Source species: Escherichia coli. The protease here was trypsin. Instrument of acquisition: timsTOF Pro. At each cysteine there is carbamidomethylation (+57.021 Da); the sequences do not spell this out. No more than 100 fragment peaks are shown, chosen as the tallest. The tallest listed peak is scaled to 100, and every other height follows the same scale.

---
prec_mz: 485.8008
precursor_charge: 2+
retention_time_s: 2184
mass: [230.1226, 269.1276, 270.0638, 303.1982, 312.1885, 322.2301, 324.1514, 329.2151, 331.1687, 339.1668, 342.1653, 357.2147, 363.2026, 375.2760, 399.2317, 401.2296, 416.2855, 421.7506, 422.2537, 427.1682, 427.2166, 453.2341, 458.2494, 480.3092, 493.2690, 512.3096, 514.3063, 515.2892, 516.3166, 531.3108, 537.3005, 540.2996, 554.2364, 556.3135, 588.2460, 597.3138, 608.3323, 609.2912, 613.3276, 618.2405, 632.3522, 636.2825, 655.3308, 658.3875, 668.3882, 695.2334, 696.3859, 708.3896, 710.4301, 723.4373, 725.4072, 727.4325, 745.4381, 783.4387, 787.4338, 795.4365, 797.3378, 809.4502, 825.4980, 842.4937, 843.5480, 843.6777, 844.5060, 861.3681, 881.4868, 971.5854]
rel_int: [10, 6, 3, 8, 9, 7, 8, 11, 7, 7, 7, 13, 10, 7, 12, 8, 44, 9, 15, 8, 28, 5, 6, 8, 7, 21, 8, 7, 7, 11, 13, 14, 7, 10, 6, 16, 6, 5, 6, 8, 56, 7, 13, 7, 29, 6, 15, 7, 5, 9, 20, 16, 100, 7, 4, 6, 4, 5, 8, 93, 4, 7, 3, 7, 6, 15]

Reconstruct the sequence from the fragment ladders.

Charge 2+ and m/z 485.8008 put the neutral mass of the precursor at 969.587 Da.

Beginning at water plus a proton (19.018), read the y ions from the C-terminus:
y 303.1982: +284.1804 = a gap that could be K + R
y 416.2855: +113.0873 = L/I
y 531.3108: +115.0253 = D
y 632.3522: +101.0414 = T
y 745.4381: +113.0859 = L/I
y 842.4937: +97.0556 = P
Whole peptide (MH+) minus the last y ion: 128.10 = K

b-ion series, N-terminus onward, starting at 1.007 (a proton):
b 668.3882: +667.3809 = a gap, left open
b 725.4072: +57.0190 = G
From the final b ion to the full peptide (MH+, water subtracted): 227.18 = a gap that could be K + V

The steps fix KPLTDLG<gap 227.18>, where a mass stands for residues that they leave open. Read L as L or I.

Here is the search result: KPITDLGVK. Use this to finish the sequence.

227.18 = VK (calculated 227.163)
Calculated mass 969.586 Da; observed 969.587 Da.

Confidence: 99%
Assigned peaks: 303.20 (y(3)+), 312.19 (int PIT), 363.20 (b(7)++), 416.29 (y(4)+), 421.75 (y(8)++), 427.22 (int PITD), 531.31 (y(5)+), 537.30 (b(5)-H2O+), 540.30 (int PITDL), 597.31 (int PITDLG), 632.35 (y(6)+), 668.39 (b(6)+), 708.39 (b(7)-NH3+), 725.41 (b(7)+), 727.43 (y(7)-H2O+), 745.44 (y(7)+), 842.49 (y(8)+)